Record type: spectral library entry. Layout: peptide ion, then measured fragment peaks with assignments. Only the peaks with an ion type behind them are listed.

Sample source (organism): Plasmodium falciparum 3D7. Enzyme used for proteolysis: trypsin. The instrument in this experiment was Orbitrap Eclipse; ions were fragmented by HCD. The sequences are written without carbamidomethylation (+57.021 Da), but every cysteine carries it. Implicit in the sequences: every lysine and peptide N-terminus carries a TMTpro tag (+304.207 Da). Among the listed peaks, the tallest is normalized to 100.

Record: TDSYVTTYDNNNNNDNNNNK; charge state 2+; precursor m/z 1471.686
136.076	17	Imm-Y
229.093	15	internal NN
305.215	86	cleaved tag
406.263	29	b1
451.321	42	y1
521.290	100	b2
565.364	49	y2
590.310	11	b3-H2O
608.322	78	b3
679.405	19	y3
743.390	70	a4
753.376	20	b4-H2O
771.386	92	b4
793.453	13	y4
842.457	13	a5
870.454	65	b5
907.493	18	y5
953.491	14	b6-H2O
971.502	26	b6
1022.518	10	y6
Certainty: 0.99

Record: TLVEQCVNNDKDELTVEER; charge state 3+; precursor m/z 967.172
158.092	14	y1-NH3
175.119	80	y1
304.162	100	y2
305.215	70	cleaved tag
378.268	15	a1
406.262	78	b1
433.204	27	y3
491.352	16	a2
501.337	12	b2-H2O
519.347	82	b2
532.273	26	y4
590.420	13	a3
618.415	77	b3
633.321	29	y5
711.892	11	y9(2+)
746.405	36	y6
747.458	46	b4
857.438	12	y7-H2O
858.438	13	y7-H2O+i
875.447	93	y7
875.516	27	b5
990.473	16	y8
1035.546	17	b6
1134.606	10	b7
1422.773	15	y9
Certainty: 0.99

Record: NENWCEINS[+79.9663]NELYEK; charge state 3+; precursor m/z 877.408
136.075	20	Imm-Y
159.091	32	Imm-W
244.092	7	internal EN
290.080	16	internal CE
305.214	26	cleaved tag
419.257	32	b1
451.320	100	y1
520.305	6	a2
548.300	30	b2
562.352	17	y2-H2O
580.363	81	y2
634.347	8	a3
662.343	90	b3
743.426	92	y3
820.428	34	a4
848.422	55	b4
856.510	38	y4
967.540	5	y5-H2O
980.457	12	a5
985.556	7	y5
991.425	5	b5-NH3
1008.452	36	b5
1109.501	13	a6
1120.471	11	b6-NH3
1137.496	76	b6
1222.585	6	a7
1250.579	35	b7
1282.659	7	y8-H3PO4
1364.622	10	b8
Certainty: 0.99

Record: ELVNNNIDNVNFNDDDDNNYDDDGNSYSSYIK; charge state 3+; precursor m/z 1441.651
120.081	7	Imm-F
136.076	11	Imm-Y
184.072	5	internal NS-H2O
202.082	3	internal NS
223.108	3	internal SY-CO
229.093	9	internal NN
230.077	11	internal DN
231.061	5	internal DD
234.123	5	internal NF-CO
251.103	3	internal SY
262.119	9	internal NF
305.215	19	cleaved tag
343.136	5	internal NNN
345.104	4	internal NDD
346.088	4	internal DDD
377.145	4	internal FND
406.262	11	a1
434.258	57	b1
451.321	100	y1
519.347	7	a2
547.342	64	b2
564.405	43	y2
618.415	9	a3
646.410	52	b3
727.469	20	y3
732.457	4	a4
760.454	26	b4
814.501	20	y4
846.503	4	a5
874.496	20	b5
901.532	30	y5
960.544	8	a6
971.512	5	b6-NH3
988.539	34	b6
1064.591	6	y6
1073.627	5	a7
1101.623	9	b7
1151.626	8	y7
1199.622	4	b8-NH3
1216.650	11	b8
1313.666	5	b9-NH3
1322.685	3	y9
1323.694	4	y9+i
1330.695	11	b9
1401.769	3	a10
1429.761	4	b10
Certainty: 0.99

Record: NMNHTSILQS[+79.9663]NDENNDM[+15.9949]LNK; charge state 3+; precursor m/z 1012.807
110.071	45	Imm-H
229.093	8	internal NN
230.077	7	internal ND
305.215	63	cleaved tag
401.204	22	b4(2+)
419.258	23	b1
442.723	14	b5-H2O(2+)
451.321	100	y1
451.728	23	b5(2+)
486.239	42	b6-H2O(2+)
495.244	25	b6(2+)
542.781	14	b7-H2O(2+)
548.337	10	y2-NH3
550.299	14	b2
565.364	57	y2
636.346	9	a3
664.341	56	b3
678.449	20	y3
761.485	14	y4-CH4SO
773.404	10	a4
801.401	18	b4
876.511	8	y5-CH4SO
902.451	13	b5
989.479	12	b6
1084.547	8	b7-H2O
1102.567	8	b7
1215.651	10	b8
Certainty: 0.95